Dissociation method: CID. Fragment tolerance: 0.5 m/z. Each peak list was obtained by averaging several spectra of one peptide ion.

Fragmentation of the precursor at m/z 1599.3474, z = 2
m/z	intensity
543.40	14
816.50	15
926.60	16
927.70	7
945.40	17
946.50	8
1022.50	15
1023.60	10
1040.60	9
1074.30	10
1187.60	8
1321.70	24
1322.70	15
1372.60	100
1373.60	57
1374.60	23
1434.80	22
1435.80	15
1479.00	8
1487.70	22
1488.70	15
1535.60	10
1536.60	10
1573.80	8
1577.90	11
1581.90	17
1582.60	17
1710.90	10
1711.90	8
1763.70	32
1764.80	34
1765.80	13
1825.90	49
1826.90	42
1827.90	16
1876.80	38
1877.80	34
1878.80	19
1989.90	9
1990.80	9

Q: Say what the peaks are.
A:
- 543.40: y5 or a5
- 816.50: y7
- 926.60: b9
- 927.70: b9 isotope
- 945.40: y8
- 946.50: y8 isotope
- 1022.50: b10-H2O
- 1040.60: b10
- 1074.30: y9
- 1187.60: y10
- 1321.70: b13
- 1322.70: b13 isotope
- 1372.60: y12
- 1373.60: y12 isotope
- 1434.80: b14
- 1435.80: b14 isotope
- 1479.00: y27++
- 1487.70: y13
- 1488.70: y13 isotope
- 1581.90: b15
- 1710.90: b16
- 1711.90: b16 isotope
- 1763.70: y15
- 1764.80: y15 isotope
- 1825.90: b17
- 1826.90: b17 isotope
- 1876.80: y16
- 1877.80: y16 isotope
- 1989.90: y17
- 1990.80: y17 isotope

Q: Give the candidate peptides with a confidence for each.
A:
* KLSLELGGKNPAIIFEDANLEEC[Carbamidomethyl]IPATVR [secure]

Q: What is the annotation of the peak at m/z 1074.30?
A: At m/z 1074.30 the ion is y9, which denotes the last 9 residues (EECIPATVR), charge 1+.

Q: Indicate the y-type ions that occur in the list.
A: y7, y8, y9, y10, y12, y13, y15, y16, y17 and y27.

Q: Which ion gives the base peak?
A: The peak at m/z 1372.60 belongs to y12, i.e. the last 12 residues (ANLEECIPATVR), charge 1+.

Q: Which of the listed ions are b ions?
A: b9, b10, b13, b14, b15, b16 and b17.